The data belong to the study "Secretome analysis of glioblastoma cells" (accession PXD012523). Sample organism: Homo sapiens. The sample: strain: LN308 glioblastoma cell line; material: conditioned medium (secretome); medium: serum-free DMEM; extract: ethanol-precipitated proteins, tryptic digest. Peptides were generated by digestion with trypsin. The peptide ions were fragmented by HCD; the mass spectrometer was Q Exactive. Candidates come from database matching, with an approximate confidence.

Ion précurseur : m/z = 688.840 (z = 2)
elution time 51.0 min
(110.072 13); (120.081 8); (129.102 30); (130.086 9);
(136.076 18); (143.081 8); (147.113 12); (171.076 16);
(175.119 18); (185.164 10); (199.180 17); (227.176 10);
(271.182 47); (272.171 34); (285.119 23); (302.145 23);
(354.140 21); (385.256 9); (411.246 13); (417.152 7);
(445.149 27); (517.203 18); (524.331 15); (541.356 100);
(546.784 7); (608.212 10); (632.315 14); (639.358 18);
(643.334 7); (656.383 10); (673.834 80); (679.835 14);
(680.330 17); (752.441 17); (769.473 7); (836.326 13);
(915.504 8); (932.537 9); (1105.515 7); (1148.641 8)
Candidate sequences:
#1 (+26)-SGNC(cam)YLDIRPR: 0.90
Modified residues: an acetaldehyde adduct on the N-terminus and carbamidomethylation on C4; Calculated mass: 1375.6667 Da; Intensity explained: 57%; Bonds covered: 9 of 10; Protein's organism: Homo sapiens; Observed mass: 1375.665 Da
Peak annotations: y1 = 175.119; y2 = 272.171; y4 = 541.356; y5 = 656.383; y6 = 769.473; y7 = 932.537; y8^2+ = 546.784; y10^2+ = 632.315; b2 = 171.076; b3 = 285.119; b4 = 445.149; b5 = 608.212; b7 = 836.326; b9 = 1105.515; y3-17 = 411.246; y4-17 = 524.331; y5-17 = 639.358; y6-17 = 752.441; y7-17 = 915.504; a2 = 143.081; a4 = 417.152; parent-18^2+ = 679.835; parent-17^2+ = 680.330; imm(Y) = 136.076